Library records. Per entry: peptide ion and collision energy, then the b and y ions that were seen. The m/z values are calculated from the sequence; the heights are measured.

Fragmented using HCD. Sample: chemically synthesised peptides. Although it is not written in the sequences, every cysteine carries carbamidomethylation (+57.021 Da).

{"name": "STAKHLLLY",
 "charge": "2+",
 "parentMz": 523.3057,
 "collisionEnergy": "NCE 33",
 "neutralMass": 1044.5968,
 "data": [[182.081, 59, "y(1)"], [189.087, 23, "b(2)"], [263.143, 3, "b(5)^2"], [295.165, 65, "y(2)"], [319.685, 31, "b(6)^2"], [376.227, 51, "b(7)^2"], [388.219, 5, "b(4)"], [429.266, 4, "y(7)^2"], [432.769, 18, "b(8)^2"], [479.790, 4, "y(8)^2"], [521.333, 1, "y(4)"], [525.278, 30, "b(5)"], [638.362, 98, "b(6)"], [658.392, 4, "y(5)"], [751.446, 100, "b(7)"], [786.487, 4, "y(6)"], [857.524, 9, "y(7)"], [864.530, 15, "b(8)"]]}

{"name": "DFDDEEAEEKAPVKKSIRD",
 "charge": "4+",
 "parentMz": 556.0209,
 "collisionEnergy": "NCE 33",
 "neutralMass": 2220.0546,
 "data": [[134.045, 8, "y(1)"], [263.103, 28, "b(2)"], [290.146, 1, "y(2)"], [309.682, 7, "y(5)^2"], [373.730, 10, "y(6)^2"], [378.130, 6, "b(3)"], [403.230, 2, "y(3)"], [424.254, 2, "y(11)^3"], [467.268, 1, "y(12)^3"], [471.790, 21, "y(8)^2"], [490.262, 27, "y(4)"], [490.947, 11, "y(13)^3"], [493.157, 1, "b(4)"], [507.309, 17, "y(9)^2"], [533.962, 11, "y(14)^3"], [576.976, 25, "y(15)^3"], [615.318, 48, "y(16)^3"], [618.357, 25, "y(5)"], [635.878, 27, "y(11)^2"], [653.660, 100, "y(17)^3"], [700.399, 28, "y(12)^2"], [702.683, 2, "y(18)^3"], [735.917, 54, "y(13)^2"], [746.452, 10, "y(6)"], [800.439, 27, "y(14)^2"], [845.520, 3, "y(7)"], [864.960, 12, "y(15)^2"], [922.473, 1, "y(16)^2"], [942.573, 17, "y(8)"], [1013.610, 6, "y(9)"]]}

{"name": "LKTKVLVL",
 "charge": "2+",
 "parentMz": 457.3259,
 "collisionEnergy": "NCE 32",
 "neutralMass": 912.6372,
 "data": [[132.102, 100, "y(1)"], [231.170, 62, "y(2)"], [242.186, 58, "b(2)"], [285.702, 5, "b(5)^2"], [342.244, 21, "b(6)^2"], [343.234, 18, "b(3)"], [344.254, 4, "y(3)"], [391.779, 20, "b(7)^2"], [400.784, 33, "y(7)^2"], [471.329, 16, "b(4)"], [570.397, 68, "b(5)"], [571.418, 27, "y(5)"], [672.465, 86, "y(6)"], [683.481, 77, "b(6)"], [782.550, 49, "b(7)"], [800.560, 33, "y(7)"]]}